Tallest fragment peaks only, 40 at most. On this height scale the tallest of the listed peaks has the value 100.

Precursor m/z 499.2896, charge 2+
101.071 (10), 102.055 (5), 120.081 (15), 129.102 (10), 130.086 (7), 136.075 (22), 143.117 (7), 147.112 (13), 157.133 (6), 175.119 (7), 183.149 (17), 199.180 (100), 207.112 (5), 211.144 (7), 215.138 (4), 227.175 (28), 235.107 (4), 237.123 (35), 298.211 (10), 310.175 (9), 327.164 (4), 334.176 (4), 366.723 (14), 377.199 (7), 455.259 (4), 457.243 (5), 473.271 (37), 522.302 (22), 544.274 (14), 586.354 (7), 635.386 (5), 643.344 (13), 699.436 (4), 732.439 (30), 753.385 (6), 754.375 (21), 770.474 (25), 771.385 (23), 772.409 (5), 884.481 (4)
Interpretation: LIQVSFYK
Estimated confidence: very high, 99%
Chemical formula: C49H76N10O12 | Intensity explained: 52% | Bond coverage: 7 of 7
Assigned peaks:
101.071 10 imm(Q)
102.055 5 ?
120.081 15 imm(F)
129.102 10 y1-H2O+
130.086 7 y1-NH3+
136.075 22 imm(Y)
143.117 7 ?
147.112 13 y1+
157.133 6 ?
175.119 7 ?
183.149 17 ?
199.180 100 a2+
207.112 5 internal-SF-CO
211.144 7 ?
215.138 4 ?
227.175 28 b2+
235.107 4 internal-SF
237.123 35 ?
298.211 10 ?
310.175 9 y2+
327.164 4 ?
334.176 4 internal-VSF
366.723 14 ?
377.199 7 y6-H2O++
455.259 4 ?
457.243 5 y3+
473.271 37 ?
522.302 22 ?
544.274 14 y4+
586.354 7 ?
635.386 5 ?
643.344 13 y5+
699.436 4 ?
732.439 30 ?
753.385 6 y6-H2O+
754.375 21 y6-NH3+
770.474 25 ?
771.385 23 ?
772.409 5 ?
884.481 4 y7+

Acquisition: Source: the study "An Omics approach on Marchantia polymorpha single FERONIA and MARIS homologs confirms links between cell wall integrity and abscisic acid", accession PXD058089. Sample: Marchantia polymorpha. Conditions of this sample: run type: fraction series; material: thallus with rhizoids; pooled conditions: Tak-1, Tak-2, Mpfer-1, Mpmri-1; extract: strong cation exchange fractionation; fraction: SCX fraction 6. The proteins underwent trypsin digestion. Mass spectrometer Q Exactive Plus, fragmentation HCD.